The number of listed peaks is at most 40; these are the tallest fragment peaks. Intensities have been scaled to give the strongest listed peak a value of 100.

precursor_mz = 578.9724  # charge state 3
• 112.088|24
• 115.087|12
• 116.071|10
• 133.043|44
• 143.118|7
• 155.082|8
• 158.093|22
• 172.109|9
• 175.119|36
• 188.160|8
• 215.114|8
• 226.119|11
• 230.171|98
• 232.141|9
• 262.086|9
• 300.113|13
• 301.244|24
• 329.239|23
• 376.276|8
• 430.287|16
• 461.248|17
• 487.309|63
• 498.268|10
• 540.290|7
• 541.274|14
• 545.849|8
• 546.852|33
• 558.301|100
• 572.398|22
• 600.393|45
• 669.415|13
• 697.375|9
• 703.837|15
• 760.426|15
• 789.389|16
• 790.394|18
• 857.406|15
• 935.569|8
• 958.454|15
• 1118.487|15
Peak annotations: {"175.12": "y1", "232.14": "y2", "461.25": "y5", "558.30": "y6", "703.84": "y13²⁺", "329.24": "b1", "430.29": "b2", "487.31": "b3", "600.39": "b4", "760.43": "b5", "158.09": "y1-NH3", "215.11": "y2-NH3", "540.29": "y6-H2O", "541.27": "y6-NH3", "697.38": "y7-NH3", "857.41": "y8-NH3", "958.45": "y9-NH3", "1118.49": "y10-NH3", "301.24": "a1", "572.40": "a4", "155.08": "internal PG", "226.12": "internal PGA", "262.09": "internal C[Carbamidomethyl]T", "112.09": "Imm-R-NH3", "133.04": "Imm-C(cam)", "230.17": "intact tag"}
Candidate: [TMT6plex]-VTGLC[Carbamidomethyl]TC[Carbamidomethyl]RPGATGR
Chance of being right: 0.99
PTMs: a TMT 6/10/11-plex tag on the N-terminus, carbamidomethylation on C5 and carbamidomethylation on C7
Elemental formula: C67[13C]4H124N23[15N]O22S2
Calculated monoisotopic mass: 1733.8868 Da
Matched intensity: 80%
From protein: Laminin subunit alpha-2 (Lama2, Q60675)
Position in protein: 1538-1551
Observed mass: 1733.895 Da
Residues the ladder does not order: T6-R8, G10-T12

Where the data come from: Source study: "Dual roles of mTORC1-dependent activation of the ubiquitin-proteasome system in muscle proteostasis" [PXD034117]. Species: Mus musculus. Sample details: material: skeletal muscle. The sample was digested using trypsin. Measured on Q Exactive HF.